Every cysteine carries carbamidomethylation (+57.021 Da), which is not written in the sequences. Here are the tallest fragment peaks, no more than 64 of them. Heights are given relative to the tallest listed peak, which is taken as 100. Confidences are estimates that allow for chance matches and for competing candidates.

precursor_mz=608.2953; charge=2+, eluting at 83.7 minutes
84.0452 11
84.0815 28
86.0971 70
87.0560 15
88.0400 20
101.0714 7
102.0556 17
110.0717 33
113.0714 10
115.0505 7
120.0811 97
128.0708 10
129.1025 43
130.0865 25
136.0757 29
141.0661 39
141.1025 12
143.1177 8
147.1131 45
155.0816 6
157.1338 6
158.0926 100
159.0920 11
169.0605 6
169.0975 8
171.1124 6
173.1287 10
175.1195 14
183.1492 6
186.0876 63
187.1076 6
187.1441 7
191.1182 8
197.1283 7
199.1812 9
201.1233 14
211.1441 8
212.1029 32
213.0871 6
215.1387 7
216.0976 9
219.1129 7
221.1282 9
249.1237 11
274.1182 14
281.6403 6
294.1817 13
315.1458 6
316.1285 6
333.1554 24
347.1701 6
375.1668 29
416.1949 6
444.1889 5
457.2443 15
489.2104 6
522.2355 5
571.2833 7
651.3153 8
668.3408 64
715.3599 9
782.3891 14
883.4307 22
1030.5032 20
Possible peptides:
1. NAFTNPNYFK, 0.99
Formula: C57H78N14O16 | Theoretical neutral mass: 1214.5720 Da | Protein: Cytochrome b-c1 complex subunit 10 (ucr-11, Q8MXI1) | Location: 12-21 | Species: Caenorhabditis elegans | Order taken from the database: N1-A2
Explained peaks: 84.0815 = Imm-K-17; 87.0560 = a1; 120.0811 = Imm-F; 129.1025 = y1-18; 130.0865 = y1-17; 136.0757 = Imm-Y; 147.1131 = y1; 158.0926 = a2; 169.0605 = b2-17; 186.0876 = b2; 191.1182 = internal AF-28; 212.1029 = internal NP; 216.0976 = internal TN; 219.1129 = internal AF; 221.1282 = internal FT-28; 249.1237 = internal FT; 294.1817 = y2; 315.1458 = b3-18; 316.1285 = b3-17; 333.1554 = b3; 375.1668 = internal PNY; 416.1949 = b4-18; 457.2443 = y3; 489.2104 = internal NPNY; 522.2355 = internal PNYF; 571.2833 = y4; 651.3153 = y5-17; 668.3408 = y5; 782.3891 = y6; 883.4307 = y7; 1030.5032 = y8

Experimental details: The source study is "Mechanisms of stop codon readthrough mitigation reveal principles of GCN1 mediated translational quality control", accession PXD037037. Species listed for the study: Caenorhabditis elegans and Homo sapiens. Peptides were produced with trypsin as the protease. The instrument was Q Exactive HF, and the fragmentation method was HCD.